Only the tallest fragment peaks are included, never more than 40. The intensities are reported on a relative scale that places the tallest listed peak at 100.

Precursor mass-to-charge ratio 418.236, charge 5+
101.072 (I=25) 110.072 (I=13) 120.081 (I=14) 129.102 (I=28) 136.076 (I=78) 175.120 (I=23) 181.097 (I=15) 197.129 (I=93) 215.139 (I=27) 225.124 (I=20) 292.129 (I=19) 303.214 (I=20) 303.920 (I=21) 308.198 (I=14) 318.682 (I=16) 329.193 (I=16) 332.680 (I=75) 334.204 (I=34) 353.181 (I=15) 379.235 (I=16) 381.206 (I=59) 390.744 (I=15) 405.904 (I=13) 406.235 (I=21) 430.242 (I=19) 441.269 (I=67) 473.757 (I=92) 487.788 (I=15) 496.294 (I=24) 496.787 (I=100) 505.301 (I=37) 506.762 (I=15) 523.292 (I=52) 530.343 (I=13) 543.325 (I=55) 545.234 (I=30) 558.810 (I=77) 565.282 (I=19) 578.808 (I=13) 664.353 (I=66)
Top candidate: RHEAAVPPLAVSSSRPEKR
Confidence in the match: 99%
PTMs: none
Share of listed intensity explained: 42%
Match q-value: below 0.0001
Species: Mus musculus
Observed mass: 2086.144 Da
Peaks accounted for: 175.120 -> y_1, 303.214 -> y_2, 430.242 -> y_7(2+), 473.757 -> y_8(2+), 523.292 -> y_9(2+), 558.810 -> y_10(2+), 565.282 -> b_5, 664.353 -> b_6, 332.680 -> b_6(2+), 381.206 -> b_7(2+), 334.204 -> y_5-18(2+), 308.198 -> PPL internal, 379.235 -> PPLA internal, 110.072 -> imm H

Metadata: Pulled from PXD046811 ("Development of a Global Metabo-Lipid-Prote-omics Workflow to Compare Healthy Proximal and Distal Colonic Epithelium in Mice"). The sample comes from Mus musculus. Sample conditions: genotype: wild type; health: healthy. Proteins were subjected to digestion with trypsin. How were the spectra acquired? On Q Exactive HF-X, using HCD.